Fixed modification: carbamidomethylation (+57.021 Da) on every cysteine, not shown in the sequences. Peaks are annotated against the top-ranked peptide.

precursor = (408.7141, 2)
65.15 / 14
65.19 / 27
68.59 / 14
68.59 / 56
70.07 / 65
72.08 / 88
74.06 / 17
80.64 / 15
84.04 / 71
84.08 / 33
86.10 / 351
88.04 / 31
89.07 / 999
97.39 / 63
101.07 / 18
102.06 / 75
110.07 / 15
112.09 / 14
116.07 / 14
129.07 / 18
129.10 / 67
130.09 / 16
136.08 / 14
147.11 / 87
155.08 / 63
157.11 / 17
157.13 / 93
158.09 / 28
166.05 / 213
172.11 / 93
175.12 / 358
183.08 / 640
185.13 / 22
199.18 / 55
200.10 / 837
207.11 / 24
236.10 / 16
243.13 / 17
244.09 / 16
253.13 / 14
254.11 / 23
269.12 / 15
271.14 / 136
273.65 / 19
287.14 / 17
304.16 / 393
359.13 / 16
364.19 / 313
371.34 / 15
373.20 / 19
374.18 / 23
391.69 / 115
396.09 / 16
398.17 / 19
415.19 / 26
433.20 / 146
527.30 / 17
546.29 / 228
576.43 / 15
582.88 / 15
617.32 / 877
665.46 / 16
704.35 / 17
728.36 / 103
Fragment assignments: 175.12 y1 +R, 304.16 y2 +E, 433.20 y3 +E, 546.29 y4 +L, 273.65 y4^2, 617.32 y5 +A, 373.20 y6^2 +Q, 200.10 b2 +AQ, 271.14 b3 +A, 157.11 y1-H2O, 158.09 y1-NH3, 287.14 y2-NH3, 415.19 y3-H2O, 728.36 y6-NH3, 364.19 y6-H2O^2, 183.08 b2-NH3, 253.13 b3-H2O, 254.11 b3-NH3, 172.11 a2, 157.13 int(AL-CO), 185.13 int(AL), 243.13 int(LE), 84.04 E-H2O immonium, 86.10 L/I immonium, 101.07 Q immonium, 102.06 E immonium, 112.09 R-NH3 immonium
Rank 1: AQALEER (very strong, 99%)
Modifications: none
Monoisotopic mass: 815.4137 Da
Explained intensity: 68%
Bonds covered: 6 of 6
Source protein: FERM domain-containing protein (PLOB_00032309, A0ABN8NYM4)
Position in protein: 305-311

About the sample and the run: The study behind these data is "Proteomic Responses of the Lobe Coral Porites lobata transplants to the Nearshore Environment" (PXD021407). The analysed material came from Porites lobata. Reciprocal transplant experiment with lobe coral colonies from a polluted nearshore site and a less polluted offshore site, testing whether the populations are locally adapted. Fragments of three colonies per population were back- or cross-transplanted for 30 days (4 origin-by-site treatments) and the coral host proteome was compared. The peptides result from digestion with trypsin. Peptides were fragmented with HCD and the spectra were recorded on Q Exactive.